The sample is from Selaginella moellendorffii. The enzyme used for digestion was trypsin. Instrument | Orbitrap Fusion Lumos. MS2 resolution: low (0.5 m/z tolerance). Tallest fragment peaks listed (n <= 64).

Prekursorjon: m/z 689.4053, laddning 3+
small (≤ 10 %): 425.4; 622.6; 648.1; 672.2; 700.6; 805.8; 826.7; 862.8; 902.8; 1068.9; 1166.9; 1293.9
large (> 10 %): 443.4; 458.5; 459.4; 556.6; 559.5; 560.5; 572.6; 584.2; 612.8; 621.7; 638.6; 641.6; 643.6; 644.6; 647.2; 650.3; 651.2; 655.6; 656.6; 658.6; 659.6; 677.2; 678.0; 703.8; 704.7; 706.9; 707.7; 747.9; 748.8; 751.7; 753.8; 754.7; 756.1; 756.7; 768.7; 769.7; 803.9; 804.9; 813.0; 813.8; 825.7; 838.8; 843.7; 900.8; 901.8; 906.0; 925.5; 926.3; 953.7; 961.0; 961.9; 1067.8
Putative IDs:
1) AGQSVLVLGGAGGVGSLAIQLAK (99%)
Modifications: none
Chemical formula: C91H160N26O28
Precursor error: +2.2 ppm
Bond coverage: 16 of 22
Neutral mass: 2065.194 Da
Annotated peaks:
ion	m/z
b5-H2O	425.4
b5	443.4
y4	459.4
b6	556.6
y5	572.6
b14 2+ or y13-H2O 2+	584.2
b15 2+ or y14-H2O 2+	612.8
y14 2+	621.7
b7-NH3	638.6
y6	643.6
y6 isotope	644.6
b16-H2O 2+	647.2
y15 2+	650.3
b7	655.6
b7 isotope	656.6
b17-H2O 2+	703.8
y16 2+	706.9
y17 2+	756.1
y7	756.7
b8	768.7
b8 isotope	769.7
b19 2+	804.9
y18 2+	813.0
b9	825.7
y8	843.7
y9	900.8
y9 isotope	901.8
y20 2+	906.0
b21 2+	925.5
b11	953.7
b22 2+	961.0
b13	1067.8
b13 isotope	1068.9
b14 or y13-H2O	1166.9